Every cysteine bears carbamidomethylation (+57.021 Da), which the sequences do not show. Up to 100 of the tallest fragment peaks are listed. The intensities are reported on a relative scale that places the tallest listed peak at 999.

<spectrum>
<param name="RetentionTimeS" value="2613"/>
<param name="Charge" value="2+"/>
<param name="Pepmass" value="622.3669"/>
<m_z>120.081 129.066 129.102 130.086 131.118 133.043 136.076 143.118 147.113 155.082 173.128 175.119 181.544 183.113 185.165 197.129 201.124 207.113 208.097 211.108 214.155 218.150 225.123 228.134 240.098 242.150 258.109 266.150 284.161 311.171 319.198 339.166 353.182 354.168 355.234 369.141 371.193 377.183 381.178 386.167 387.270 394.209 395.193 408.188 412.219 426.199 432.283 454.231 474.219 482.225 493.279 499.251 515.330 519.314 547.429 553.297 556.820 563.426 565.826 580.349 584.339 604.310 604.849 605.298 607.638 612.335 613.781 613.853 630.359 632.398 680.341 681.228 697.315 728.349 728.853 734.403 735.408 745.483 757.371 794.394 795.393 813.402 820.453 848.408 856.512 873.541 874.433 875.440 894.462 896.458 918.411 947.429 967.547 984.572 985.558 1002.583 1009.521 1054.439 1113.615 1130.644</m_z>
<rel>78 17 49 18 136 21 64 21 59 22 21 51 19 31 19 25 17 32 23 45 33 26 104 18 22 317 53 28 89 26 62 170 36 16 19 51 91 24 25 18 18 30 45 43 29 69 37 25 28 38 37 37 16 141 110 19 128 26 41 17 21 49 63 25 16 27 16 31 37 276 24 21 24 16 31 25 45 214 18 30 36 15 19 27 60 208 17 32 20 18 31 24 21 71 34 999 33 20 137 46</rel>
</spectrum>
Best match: LQEQILSLTAK
Certainty: 0.99
Modified residues: none
Molecular formula: C55H98N14O18
Calculated mass: 1242.7184 Da
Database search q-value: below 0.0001
Source protein: Protein AF-17 (MLLT6, P55198)
Protein positions: 736-746
Taxon: Homo sapiens
Measured neutral mass: 1242.719 Da
Stretches of unproven order: none
Peak assignments: 147.113 y1; 218.150 y2; 319.198 y3; 432.283 y4; 519.314 y5; 632.398 y6; 745.483 y7; 873.541 y8; 1002.583 y9; 1130.644 y10; 565.826 y10²⁺; 242.150 b2; 371.193 b3; 499.251 b4; 612.335 b5; 129.102 y1-H2O; 130.086 y1-NH3; 201.124 y2-NH3; 856.512 y8-NH3; 984.572 y9-H2O; 985.558 y9-NH3; 493.279 y9-NH3²⁺; 1113.615 y10-NH3; 556.820 y10-H2O²⁺; 225.123 b2-NH3; 353.182 b3-H2O; 354.168 b3-NH3; 482.225 b4-NH3; 214.155 a2; 584.339 a5; 613.853 precursor-NH3²⁺; 240.098 internal QE-H2O; 258.109 internal QE; 355.234 internal QIL; 386.167 internal QEQ

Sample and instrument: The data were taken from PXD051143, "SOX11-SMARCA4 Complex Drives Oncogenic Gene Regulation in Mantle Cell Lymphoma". The biological material was derived from Homo sapiens. For digestion, trypsin was used. The mass spectrometer used was Orbitrap Fusion Lumos, with HCD as the fragmentation method.